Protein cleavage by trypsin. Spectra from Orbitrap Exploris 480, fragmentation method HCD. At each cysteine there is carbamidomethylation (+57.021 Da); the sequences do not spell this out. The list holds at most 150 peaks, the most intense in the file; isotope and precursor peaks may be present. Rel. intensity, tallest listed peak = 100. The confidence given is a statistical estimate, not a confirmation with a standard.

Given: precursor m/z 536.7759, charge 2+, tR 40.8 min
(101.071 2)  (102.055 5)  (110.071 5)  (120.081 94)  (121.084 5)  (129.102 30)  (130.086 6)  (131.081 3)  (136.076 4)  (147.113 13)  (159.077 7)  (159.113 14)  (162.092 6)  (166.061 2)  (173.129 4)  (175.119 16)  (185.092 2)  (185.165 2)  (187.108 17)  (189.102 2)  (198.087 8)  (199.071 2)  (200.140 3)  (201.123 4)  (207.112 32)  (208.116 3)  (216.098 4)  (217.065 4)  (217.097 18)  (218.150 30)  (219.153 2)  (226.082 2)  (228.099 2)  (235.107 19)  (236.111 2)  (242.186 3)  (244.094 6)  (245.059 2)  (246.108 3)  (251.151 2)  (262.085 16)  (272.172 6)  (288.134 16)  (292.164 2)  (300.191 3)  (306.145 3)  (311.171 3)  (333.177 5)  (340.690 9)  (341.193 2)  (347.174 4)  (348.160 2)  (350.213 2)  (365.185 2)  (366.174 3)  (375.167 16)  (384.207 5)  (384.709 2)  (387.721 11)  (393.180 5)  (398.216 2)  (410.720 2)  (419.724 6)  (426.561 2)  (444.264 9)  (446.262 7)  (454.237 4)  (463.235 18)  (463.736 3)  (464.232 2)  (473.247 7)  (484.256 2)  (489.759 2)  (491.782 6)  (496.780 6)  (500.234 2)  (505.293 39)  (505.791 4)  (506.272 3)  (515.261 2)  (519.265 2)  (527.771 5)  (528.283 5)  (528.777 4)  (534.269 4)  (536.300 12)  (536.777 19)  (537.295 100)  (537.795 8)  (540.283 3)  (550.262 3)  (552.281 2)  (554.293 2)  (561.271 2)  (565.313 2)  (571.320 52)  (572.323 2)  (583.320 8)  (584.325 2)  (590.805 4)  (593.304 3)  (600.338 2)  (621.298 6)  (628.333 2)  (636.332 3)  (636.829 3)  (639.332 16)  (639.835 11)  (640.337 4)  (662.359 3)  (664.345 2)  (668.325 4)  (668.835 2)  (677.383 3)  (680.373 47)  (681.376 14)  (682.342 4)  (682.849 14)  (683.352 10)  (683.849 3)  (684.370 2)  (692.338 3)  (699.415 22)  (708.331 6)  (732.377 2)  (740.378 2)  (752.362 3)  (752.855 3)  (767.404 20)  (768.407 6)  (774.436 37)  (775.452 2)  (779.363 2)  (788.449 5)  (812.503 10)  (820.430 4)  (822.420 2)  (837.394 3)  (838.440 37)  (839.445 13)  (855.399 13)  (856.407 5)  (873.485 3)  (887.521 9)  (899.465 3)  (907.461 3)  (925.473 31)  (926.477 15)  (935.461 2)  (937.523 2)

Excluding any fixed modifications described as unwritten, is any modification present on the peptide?
None.

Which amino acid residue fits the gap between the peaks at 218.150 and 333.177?
Subtraction gives 115.027, which matches the residue mass of aspartate (D) (115.027).

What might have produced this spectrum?
FSASPHLDAK
How sure: 0.99

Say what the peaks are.
mz,ion
147.113,y1+
218.150,y2+
333.177,y3+
446.262,y4+
583.320,y5+
292.164,y5++
680.373,y6+
340.690,y6++
767.404,y7+
384.207,y7++
838.440,y8+
419.724,y8++
925.473,y9+
235.107,b2+
306.145,b3+
393.180,b4+
740.378,b7+
855.399,b8+
129.102,y1-H2O+
130.086,y1-NH3+
200.140,y2-H2O+
201.123,y2-NH3+
565.313,y5-H2O+
662.359,y6-H2O+
820.430,y8-H2O+
410.720,y8-H2O++
907.461,y9-H2O+
454.237,y9-H2O++
217.097,b2-H2O+
288.134,b3-H2O+
375.167,b4-H2O+
837.394,b8-H2O+
207.112,a2+
527.771,precursor-H2O++
536.777,precursor++
131.081,internal SA-CO
159.077,internal SA
185.092,internal SP
228.099,internal SAS-H2O
246.108,internal SAS
251.151,internal HL
366.174,internal HLD
534.269,internal PHLDA
110.071,imm(H)
120.081,imm(F)
121.084,imm(F) isotope
208.116,a2+ isotope
219.153,y2+ isotope
236.111,b2+ isotope
341.193,y6++ isotope
384.709,y7++ isotope
584.325,y5+ isotope
681.376,y6+ isotope
768.407,y7+ isotope
839.445,y8+ isotope
856.407,b8+ isotope
926.477,y9+ isotope
Apparently also in the isolation window: M[Oxidation]NIKPLADR [z=2] - y1+ 175.119, b2+ 262.085, y5+ 571.320, y6+ 699.415, y7+ 812.503, b8+ 899.465